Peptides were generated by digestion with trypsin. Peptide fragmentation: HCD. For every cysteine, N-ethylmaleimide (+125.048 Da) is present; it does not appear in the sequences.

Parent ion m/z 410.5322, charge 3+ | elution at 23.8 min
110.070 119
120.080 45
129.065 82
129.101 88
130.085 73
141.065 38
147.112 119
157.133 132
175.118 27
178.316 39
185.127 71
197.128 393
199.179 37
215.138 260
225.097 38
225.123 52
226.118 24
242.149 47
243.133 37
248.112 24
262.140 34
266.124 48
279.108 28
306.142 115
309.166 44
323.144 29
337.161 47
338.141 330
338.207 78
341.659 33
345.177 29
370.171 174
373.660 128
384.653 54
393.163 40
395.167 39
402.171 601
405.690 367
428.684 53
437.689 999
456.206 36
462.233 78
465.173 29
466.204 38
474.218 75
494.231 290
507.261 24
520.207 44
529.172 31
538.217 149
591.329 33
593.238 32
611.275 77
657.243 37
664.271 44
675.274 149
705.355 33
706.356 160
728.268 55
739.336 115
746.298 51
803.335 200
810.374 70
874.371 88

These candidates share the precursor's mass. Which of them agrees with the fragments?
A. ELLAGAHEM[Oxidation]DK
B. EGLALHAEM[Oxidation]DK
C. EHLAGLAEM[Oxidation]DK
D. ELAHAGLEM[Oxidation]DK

ELLAGAHEM[Oxidation]DK, candidate A.

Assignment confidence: secure
Ions assigned: y8(2+) 437.689 | y7(2+) 402.171 | y8-CH4SO(2+) 405.690 | y5(2+) 338.141 | y9(2+) 494.231 | a2 215.138 | y7 803.335 | y7-CH4SO(2+) 370.171 | y4 538.217 | y5 675.274 | int(LA-CO) 157.133 | y6(2+) 373.660 | y1 147.112 | immonium H 110.070 | y7-CH4SO 739.336 | y5-CH4SO(2+) 306.142 | y1-H2O 129.101 | y8 874.371 | int(AG) 129.065 | y9-CH4SO(2+) 462.233 | b3-H2O 338.207 | y5-CH4SO 611.275 | y4-CH4SO 474.218 | y1-NH3 130.085 | int(LA) 185.127 | y8-CH4SO 810.374 | y8-H2O(2+) 428.684 | b2-H2O 225.123 | int(GAH) 266.124 | int(LAG) 242.149 | int(AGAH) 337.161 | y4-H2O 520.207 | y7-H2O(2+) 393.163 | int(GAHE) 395.167 | b2 243.133 | y2 262.140 | y6-CH4SO(2+) 341.659 | int(HEM[Oxidation]D) 529.172 | y3-CH4SO 345.177